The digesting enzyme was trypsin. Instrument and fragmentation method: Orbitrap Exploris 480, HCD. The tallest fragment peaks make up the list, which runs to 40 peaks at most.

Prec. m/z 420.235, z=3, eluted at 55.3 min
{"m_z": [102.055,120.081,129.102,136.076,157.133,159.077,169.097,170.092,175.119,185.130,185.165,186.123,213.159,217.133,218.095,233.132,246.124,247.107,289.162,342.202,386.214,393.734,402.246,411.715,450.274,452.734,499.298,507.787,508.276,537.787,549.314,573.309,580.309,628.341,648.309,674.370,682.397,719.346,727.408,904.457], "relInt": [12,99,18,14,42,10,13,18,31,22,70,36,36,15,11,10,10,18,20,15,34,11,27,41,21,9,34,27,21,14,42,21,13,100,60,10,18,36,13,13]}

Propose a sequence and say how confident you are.
IAAVK[Carbamidomethyl]APGFGDR (very likely)

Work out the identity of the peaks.
175.119  y1
648.309  y6
719.346  y7
904.457  y8
452.734  y8++
537.787  y10++
573.309  y11++
185.130  b2
157.133  a2
120.081  imm. F

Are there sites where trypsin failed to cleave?
None present.

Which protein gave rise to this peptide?
Chaperonin GroEL 1 (groEL1, Q1MKX4, Rhizobium johnstonii), residues 273 to 284; number of other genes with the same peptide: 4.

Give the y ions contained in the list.
y1, y6, y7, y8, y10 and y11.

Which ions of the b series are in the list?
b2.